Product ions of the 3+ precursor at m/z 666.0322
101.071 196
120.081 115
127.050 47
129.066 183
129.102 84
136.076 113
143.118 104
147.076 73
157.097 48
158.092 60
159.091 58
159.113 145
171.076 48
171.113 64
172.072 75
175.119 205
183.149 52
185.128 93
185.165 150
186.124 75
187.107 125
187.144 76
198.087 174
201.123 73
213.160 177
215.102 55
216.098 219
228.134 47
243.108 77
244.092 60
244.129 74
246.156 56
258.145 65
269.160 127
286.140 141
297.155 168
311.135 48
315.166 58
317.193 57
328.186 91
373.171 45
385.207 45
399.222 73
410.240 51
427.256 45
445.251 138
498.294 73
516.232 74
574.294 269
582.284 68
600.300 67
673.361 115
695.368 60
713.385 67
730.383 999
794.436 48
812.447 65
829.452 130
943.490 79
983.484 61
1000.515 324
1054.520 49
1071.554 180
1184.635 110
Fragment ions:
101.071  a2
129.066  b2
129.102  VG-CO internal
143.118  VA-CO internal
157.097  VG internal
158.092  y1-NH3
159.113  SV-CO internal
171.113  VA internal
172.072  GN internal
175.119  y1
185.128  LA internal
185.165  VI-CO internal
187.107  SV internal
198.087  b3-H2O
213.160  VI internal
215.102  DV internal
216.098  b3
243.108  AGN internal
246.156  y2
258.145  ASV internal
286.140  VAD internal
297.155  b4-H2O
315.166  b4
317.193  y3
328.186  DVI internal
373.171  SVAD internal
385.207  VADV internal
399.222  ADVI internal
427.256  DVIV internal
445.251  y4
574.294  y5
582.284  b7-H2O
600.300  b7
673.361  y6
695.368  b8-H2O
713.385  b8
730.383  y7
794.436  b9-H2O
812.447  b9
829.452  y8
943.490  y9
983.484  y10-NH3
1000.515  y10
1054.520  y11-NH3
1071.554  y11
1184.635  y12
Possible identities:
1. GASVADVIVLAGNVGVEQAAR 99%
Mods: none | Monoisotopic mass: 1995.0749 Da | Mass error: -0.1 ppm | Explained intensity: 82% | Bonds covered: 17 of 20 | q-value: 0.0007 | Protein: Catalase-peroxidase (katG, Q31MN3) | Location: 518-538 | Taxon: Synechococcus elongatus | Measured neutral mass: 1995.075 Da

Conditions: Sample species: Synechococcus elongatus PCC 7942 = FACHB-805. Digestion enzyme: trypsin. MS/MS acquired on Q Exactive.